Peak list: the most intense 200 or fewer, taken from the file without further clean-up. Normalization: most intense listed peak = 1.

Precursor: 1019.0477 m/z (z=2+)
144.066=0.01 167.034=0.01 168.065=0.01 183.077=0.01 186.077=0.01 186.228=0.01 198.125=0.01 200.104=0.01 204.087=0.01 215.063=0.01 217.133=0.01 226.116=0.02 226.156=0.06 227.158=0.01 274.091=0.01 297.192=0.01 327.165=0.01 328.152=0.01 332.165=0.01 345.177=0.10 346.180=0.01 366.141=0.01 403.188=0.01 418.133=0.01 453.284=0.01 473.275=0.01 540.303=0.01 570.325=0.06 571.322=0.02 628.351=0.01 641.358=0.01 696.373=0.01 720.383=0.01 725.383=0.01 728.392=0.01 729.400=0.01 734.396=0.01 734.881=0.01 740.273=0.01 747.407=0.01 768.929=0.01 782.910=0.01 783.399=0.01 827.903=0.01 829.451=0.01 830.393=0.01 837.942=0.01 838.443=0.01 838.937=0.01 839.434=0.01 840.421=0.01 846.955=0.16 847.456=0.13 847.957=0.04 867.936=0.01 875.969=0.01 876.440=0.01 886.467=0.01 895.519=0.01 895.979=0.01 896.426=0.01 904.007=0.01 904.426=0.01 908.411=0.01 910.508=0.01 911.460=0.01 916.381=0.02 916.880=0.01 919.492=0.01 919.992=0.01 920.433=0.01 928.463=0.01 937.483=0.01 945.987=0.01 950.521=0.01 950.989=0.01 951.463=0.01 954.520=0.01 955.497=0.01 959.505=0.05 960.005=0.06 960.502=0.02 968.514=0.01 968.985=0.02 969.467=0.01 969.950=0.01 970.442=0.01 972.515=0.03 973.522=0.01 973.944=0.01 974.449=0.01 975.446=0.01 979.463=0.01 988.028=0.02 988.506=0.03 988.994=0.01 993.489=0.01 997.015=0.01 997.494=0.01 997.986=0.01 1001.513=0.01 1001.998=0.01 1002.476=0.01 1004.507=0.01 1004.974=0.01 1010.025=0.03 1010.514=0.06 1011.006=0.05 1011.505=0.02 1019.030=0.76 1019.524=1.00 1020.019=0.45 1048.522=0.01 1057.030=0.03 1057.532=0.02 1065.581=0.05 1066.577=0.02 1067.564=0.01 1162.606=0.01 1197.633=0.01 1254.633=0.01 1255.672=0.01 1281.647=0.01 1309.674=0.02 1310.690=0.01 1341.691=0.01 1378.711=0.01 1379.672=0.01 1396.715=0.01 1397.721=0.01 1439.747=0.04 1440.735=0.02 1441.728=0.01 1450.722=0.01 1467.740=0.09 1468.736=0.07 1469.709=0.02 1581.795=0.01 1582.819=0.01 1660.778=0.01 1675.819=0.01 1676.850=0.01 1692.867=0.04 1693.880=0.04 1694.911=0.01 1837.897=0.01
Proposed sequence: AQSGPVRSGPKPFSAPKPQT
Confidence: almost certain
Mods: none | From protein: Adenylyl cyclase-associated protein 1 (CAP1, Q01518) | Observed mass: 2036.081 Da | Stretches of unproven order: A1-Q2, G4-R7, P18-Q19
Peak assignments: 183.077 [b2-NH3] | 200.104 [b2] | 226.116 [int. PQ] | 226.156 [int. PK] | 227.158 [int. PK isotope] | 297.192 [int. APK] | 327.165 [y3-H2O] | 328.152 [y3-NH3] | 345.177 [y3] | 346.180 [y3 isotope] | 473.275 [y4] | 570.325 [y5] | 641.358 [y6] | 696.373 [b7] | 725.383 [b15-H2O^2] | 728.392 [y7] | 729.400 [y7 isotope] | 734.396 [b15^2] | 782.910 [b16^2] | 783.399 [b8] | 837.942 [b17-H2O^2] | 838.443 [b17-H2O^2 isotope] | 838.937 [b17-H2O^2 2nd isotope] | 839.434 [b17-H2O^2 3rd isotope] | 840.421 [b9] | 846.955 [b17^2] | 847.456 [b17^2 isotope] | 847.957 [b17^2 2nd isotope] | 875.969 [y17^2] | 886.467 [b18-H2O^2] | 919.492 [y18^2] | 919.992 [y18^2 isotope] | 937.483 [b10] | 950.521 [b19-H2O^2] | 950.989 [b19-NH3^2] | 954.520 [y9-H2O] | 955.497 [y9-NH3] | 959.505 [b19^2] | 960.005 [b19^2 isotope] | 960.502 [b19^2 2nd isotope] | 972.515 [y9] | 973.522 [y9 isotope] | 1010.025 [precursor-H2O^2] | 1010.514 [precursor-NH3^2] | 1065.581 [b11] | 1066.577 [b11 isotope] | 1162.606 [b12] | 1197.633 [y11] | 1309.674 [b13] | 1341.691 [y13] | 1378.711 [b14-H2O] | 1379.672 [b14-NH3] | 1396.715 [b14] | 1397.721 [b14 isotope] | 1450.722 [b15-NH3] | 1467.740 [b15] | 1468.736 [b15 isotope]

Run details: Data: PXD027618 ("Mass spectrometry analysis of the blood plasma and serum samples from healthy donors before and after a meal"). Source organism: Homo sapiens. Sample details: material: blood serum; clinical group: healthy; extract: endogenous peptides (below 10 kDa ultrafiltrate, C18 desalted). Digestion protocol: none (no protease). The instrument was Q Exactive HF.